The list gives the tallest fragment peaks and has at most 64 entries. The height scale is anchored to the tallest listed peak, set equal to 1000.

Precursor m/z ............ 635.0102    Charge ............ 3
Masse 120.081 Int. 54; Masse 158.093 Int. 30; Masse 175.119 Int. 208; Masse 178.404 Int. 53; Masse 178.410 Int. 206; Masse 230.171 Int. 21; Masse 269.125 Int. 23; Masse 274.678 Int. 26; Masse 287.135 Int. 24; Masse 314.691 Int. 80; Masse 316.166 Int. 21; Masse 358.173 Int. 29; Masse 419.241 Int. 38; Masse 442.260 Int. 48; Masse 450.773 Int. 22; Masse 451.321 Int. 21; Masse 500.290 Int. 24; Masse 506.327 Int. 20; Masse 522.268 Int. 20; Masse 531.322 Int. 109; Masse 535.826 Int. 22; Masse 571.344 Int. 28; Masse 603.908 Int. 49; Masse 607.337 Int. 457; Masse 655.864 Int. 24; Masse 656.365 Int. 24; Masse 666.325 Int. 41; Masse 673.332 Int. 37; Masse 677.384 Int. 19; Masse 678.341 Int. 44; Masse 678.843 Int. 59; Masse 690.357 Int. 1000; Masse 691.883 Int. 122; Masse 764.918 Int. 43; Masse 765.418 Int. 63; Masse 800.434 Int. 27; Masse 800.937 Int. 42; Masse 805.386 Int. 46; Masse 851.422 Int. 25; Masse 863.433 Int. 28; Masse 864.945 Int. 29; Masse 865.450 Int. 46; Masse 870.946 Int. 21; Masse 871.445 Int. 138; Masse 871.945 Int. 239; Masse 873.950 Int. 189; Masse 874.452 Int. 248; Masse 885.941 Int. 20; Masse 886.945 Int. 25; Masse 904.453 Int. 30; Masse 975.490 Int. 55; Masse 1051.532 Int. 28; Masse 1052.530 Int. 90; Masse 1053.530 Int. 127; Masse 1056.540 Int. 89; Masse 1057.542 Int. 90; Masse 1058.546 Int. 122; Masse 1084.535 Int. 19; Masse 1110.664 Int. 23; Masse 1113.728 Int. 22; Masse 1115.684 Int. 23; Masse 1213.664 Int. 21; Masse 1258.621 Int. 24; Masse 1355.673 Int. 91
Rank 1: (tmtpro)-SRPPWAVDPAFAER
P(correct): 99%
Formula: C81[13C]7H132N22[15N]2O23
Cleavages seen: 11 of 13
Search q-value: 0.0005
Protein's organism: Homo sapiens
Neutral mass: 1902.009 Da
Termini: one end was not made by the enzyme
Labelled peaks: 120.081 (imm. F); 158.093 (y1-NH3); 175.119 (y1); 274.678 (b2^2+); 287.135 (y2-NH3); 314.691 (b3-NH3^2+); 316.166 (int(PAF)); 358.173 (y3-NH3); 500.290 (b6^2+); 522.268 (y4); 531.322 (b2-NH3); 607.337 (b8^2+); 655.864 (b9^2+); 656.365 (b9^2+ iso1); 666.325 (int(PPWAVD)); 673.332 (y6-NH3); 678.341 (y12^2+); 678.843 (y12^2+ iso1); 690.357 (y6); 764.918 (b11^2+); 765.418 (b11^2+ iso1); 800.434 (b12^2+); 800.937 (b12^2+ iso1); 805.386 (y7); 904.453 (y8); 975.490 (y9); 1213.664 (b8); 1258.621 (y11); 1355.673 (y12)

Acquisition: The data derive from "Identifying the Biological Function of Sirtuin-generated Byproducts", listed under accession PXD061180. Material from Homo sapiens was analysed. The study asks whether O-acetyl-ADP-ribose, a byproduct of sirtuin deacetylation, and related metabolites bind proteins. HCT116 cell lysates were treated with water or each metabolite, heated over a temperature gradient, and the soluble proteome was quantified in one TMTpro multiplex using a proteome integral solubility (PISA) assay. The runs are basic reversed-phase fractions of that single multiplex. The enzyme used for digestion was trypsin. The peptide ions were fragmented by HCD; the mass spectrometer was Orbitrap Fusion Lumos.